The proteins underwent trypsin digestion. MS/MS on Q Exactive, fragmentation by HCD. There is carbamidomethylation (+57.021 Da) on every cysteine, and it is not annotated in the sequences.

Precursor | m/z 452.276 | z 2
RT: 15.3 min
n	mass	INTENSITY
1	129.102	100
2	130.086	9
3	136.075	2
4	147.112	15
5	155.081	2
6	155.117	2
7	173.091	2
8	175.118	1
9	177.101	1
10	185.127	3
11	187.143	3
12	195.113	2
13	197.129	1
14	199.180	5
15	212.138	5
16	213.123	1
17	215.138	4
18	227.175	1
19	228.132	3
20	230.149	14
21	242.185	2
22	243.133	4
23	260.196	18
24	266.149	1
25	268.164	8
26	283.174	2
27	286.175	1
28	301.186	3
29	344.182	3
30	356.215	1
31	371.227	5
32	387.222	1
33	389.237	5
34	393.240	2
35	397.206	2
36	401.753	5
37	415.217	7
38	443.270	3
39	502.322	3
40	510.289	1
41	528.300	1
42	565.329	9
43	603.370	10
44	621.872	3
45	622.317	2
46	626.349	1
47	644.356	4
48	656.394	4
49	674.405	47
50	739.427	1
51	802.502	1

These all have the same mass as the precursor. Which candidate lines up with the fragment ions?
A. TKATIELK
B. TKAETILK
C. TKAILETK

TKATIELK, listed as A.

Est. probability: 99%
Fragment ions: {"y(1)": 147.112, "y(2)": 260.196, "y(3)": 389.237, "y(4)": 502.322, "y(5)": 603.370, "y(6)": 674.405, "y(7)": 802.502, "y(7)^2+": 401.753, "b(2)": 230.149, "b(3)": 301.186, "b(6)": 644.356, "y(1)-H2O": 129.102, "y(1)-NH3": 130.086, "y(2)-H2O": 242.185, "y(3)-H2O": 371.227, "y(6)-H2O": 656.394, "y(7)-NH3^2+": 393.240, "b(2)-H2O": 212.138, "b(2)-NH3": 213.123, "b(3)-H2O": 283.174, "b(6)-H2O": 626.349, "b(7)-H2O": 739.427, "precursor-H2O^2+": 443.270, "int. AT-H2O": 155.081, "int. AT": 173.091, "int. TI-CO": 187.143, "int. TI-H2O": 197.129, "int. TI": 215.138, "int. IE": 243.133, "int. ATI-H2O": 268.164, "int. ATI": 286.175, "int. TIE": 344.182, "int. IEL": 356.215, "int. ATIE": 415.217}